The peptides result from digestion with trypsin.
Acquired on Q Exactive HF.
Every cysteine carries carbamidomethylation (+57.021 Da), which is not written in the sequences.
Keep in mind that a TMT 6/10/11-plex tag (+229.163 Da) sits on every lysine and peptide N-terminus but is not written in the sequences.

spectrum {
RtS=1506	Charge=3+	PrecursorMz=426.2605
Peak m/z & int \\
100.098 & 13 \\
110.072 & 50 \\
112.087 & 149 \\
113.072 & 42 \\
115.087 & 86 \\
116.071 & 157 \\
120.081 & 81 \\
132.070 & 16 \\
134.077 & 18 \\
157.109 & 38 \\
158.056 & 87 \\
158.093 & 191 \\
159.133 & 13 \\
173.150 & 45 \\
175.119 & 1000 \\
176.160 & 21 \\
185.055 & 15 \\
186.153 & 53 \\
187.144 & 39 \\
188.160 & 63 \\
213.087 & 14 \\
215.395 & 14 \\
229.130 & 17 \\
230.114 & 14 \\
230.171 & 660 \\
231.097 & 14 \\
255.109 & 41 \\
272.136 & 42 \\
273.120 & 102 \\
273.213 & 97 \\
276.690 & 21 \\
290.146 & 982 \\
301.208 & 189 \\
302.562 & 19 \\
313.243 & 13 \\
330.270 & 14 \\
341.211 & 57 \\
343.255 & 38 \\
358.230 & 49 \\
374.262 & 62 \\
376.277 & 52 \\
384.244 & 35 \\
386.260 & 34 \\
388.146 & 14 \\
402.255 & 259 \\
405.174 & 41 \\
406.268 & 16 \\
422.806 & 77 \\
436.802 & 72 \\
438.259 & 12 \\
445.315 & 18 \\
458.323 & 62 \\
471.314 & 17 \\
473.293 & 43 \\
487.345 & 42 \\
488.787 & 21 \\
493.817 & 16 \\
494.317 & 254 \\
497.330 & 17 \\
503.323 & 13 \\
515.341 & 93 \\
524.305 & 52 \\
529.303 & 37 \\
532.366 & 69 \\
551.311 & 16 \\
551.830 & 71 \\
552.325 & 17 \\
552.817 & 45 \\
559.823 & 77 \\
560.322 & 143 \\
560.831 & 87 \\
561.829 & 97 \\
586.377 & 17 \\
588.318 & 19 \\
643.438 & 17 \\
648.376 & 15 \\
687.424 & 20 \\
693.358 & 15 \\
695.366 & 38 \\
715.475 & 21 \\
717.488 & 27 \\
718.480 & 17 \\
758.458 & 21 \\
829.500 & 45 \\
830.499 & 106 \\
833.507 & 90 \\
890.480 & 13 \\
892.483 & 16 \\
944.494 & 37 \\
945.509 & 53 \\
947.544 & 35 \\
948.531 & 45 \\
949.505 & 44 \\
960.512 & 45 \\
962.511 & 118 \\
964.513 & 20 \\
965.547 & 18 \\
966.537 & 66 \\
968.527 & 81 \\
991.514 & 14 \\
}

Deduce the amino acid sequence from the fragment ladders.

Precursor m/z 426.2605 at 3+ works out to 1275.760 Da neutral mass.

y ladder, read from the C-terminal end, beginning with water plus a proton (19.018):
y1 175.119: +156.101 = R
y2 290.146: +115.027 = D
y3 405.174: +115.028 = D
Remaining mass between the last y ion and MH+: 871.59 = a gap that this step does not resolve

b ladder, starting at 1.007 for a proton, read from the N-terminus:
b1 301.208: +300.201 = A with the terminal +229.16
b2 402.255: +101.047 = T
b3 515.341: +113.086 = L/I

The complement of y 405.174 lies 357.26 from b 515.341: K(+229.16)

Sequence matched: ATLKDDR (theoretical mass 1275.755 Da). Note that the steps do not separate L from I.

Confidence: 0.99
Labelled peaks:
- Imm-R-NH3, 112.087
- y1-H2O, 157.109
- y1-NH3, 158.093
- y1, 175.119
- intact tag, 230.171
- y2-H2O, 272.136
- y2-NH3, 273.120
- a1, 273.213
- y2, 290.146
- b1, 301.208
- a2, 374.262
- b2-H2O, 384.244
- y3-NH3, 388.146
- b2, 402.255
- y3, 405.174
- b4(2+), 436.802
- y5(2+), 438.259
- int. KD, 473.293
- a3, 487.345
- y6(2+), 488.787
- b5(2+), 494.317
- b3-H2O, 497.330
- b3, 515.341
- b6(2+), 551.830
- int. LKD, 586.377
- int. KDD, 588.318
- int. TLKD, 687.424